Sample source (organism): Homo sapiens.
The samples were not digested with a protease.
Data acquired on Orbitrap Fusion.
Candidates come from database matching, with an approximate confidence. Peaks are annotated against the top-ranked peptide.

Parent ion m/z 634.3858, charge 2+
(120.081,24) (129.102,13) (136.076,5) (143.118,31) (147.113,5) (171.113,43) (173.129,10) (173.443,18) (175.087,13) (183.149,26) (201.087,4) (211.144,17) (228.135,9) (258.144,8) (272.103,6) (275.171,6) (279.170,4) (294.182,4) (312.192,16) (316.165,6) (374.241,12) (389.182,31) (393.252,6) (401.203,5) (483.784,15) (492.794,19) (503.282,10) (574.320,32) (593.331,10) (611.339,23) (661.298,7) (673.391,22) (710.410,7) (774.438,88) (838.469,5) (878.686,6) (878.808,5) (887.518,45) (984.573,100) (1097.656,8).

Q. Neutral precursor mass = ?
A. 1266.757 Da, obtained as 2 × (m/z − 1.00728).

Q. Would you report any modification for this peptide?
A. No modification to report.

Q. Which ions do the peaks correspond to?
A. 984.57 y9, 774.44 y7, 887.52 y8, 171.11 b2, 574.32 y5, 143.12 a2, 183.15 internal LP-CO, 611.34 internal PLTVAE, 673.39 y6, 492.79 y9^2, 211.14 internal LP, 312.19 internal PLT, 483.78 y9-H2O^2, 129.10 y1-H2O, 374.24 y3, 503.28 y4, 228.14 internal VQ, 1097.66 y10, 258.14 y2-NH3, 275.17 y2, 147.11 y1, 401.20 internal TVAE, 294.18 internal PLT-H2O, 201.09 internal AE

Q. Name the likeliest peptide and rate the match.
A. AVLPLTVAEVQK [99%]

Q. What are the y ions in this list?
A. y1, y2, y3, y4, y5, y6, y7, y8, y9 and y10.

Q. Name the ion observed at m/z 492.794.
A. m/z 492.794 = y9^2; the last 9 residues (PLTVAEVQK), charge 2+.

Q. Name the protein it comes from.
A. Mesothelin (MSLN, Q13421), residues 538 to 549.

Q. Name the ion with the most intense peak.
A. Ion: y9. m/z: 984.573. Corresponds to the last 9 residues (PLTVAEVQK), charge 1+.